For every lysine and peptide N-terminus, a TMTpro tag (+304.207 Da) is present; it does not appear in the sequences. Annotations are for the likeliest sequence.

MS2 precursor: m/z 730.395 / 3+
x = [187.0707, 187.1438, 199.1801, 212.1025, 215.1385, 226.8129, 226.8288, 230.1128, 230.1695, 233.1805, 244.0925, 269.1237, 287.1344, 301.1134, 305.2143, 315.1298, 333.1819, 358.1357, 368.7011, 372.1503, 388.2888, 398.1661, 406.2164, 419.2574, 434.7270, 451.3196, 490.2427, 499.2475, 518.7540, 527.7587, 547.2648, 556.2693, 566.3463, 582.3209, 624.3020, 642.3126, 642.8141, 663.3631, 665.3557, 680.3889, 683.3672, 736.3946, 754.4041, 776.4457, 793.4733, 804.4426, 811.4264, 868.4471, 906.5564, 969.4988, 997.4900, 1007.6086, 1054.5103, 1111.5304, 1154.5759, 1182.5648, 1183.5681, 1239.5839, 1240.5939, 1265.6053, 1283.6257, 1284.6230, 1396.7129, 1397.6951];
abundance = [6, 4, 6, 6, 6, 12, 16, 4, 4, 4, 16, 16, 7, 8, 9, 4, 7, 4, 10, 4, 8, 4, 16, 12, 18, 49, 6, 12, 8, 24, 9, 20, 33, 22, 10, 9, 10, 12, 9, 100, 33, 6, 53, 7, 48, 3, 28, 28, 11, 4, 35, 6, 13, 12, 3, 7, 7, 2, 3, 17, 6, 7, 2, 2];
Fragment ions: y1 (451.3196) | y2 (566.3463) | y3 (680.3889) | y4 (793.4733) | y5 (906.5564) | y6 (1007.6086) | b1 (419.2574) | b2 (582.3209) | b3 (683.3672) | b4 (754.4041) | b5 (811.4264) | b6 (868.4471) | b7 (997.4900) | b8 (1054.5103) | b9 (1111.5304) | b10 (1182.5648) | b11 (1283.6257) | b12 (1396.7129) | y3-17 (663.3631) | y4-17 (776.4457) | b3-18 (665.3557) | b4-18 (736.3946) | b11-18 (1265.6053) | a7 (969.4988) | a10 (1154.5759) | internal-GE (187.0707) | internal-TL-28 (187.1438) | internal-TAG-18 (212.1025) | internal-TL (215.1385) | internal-TAG (230.1128) | internal-GGE (244.0925) | internal-TAGG (287.1344) | internal-GGEG (301.1134) | internal-AGGE (315.1298) | tag ion (305.2143) | b10 iso1 (1183.5681) | b11 iso1 (1284.6230)
Interpretation: NYTAGGEGGATLINDK
Reliability: 0.99
Formula: C82[13C]14H155N21[15N]4O32; Monoisotopic mass: 2188.1621 Da; Matched intensity: 72%; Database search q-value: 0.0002; Precursor neutral mass: 2188.163 Da; Order not shown by the fragments: none

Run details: enzyme=trypsin. The data come from Orbitrap Fusion Lumos.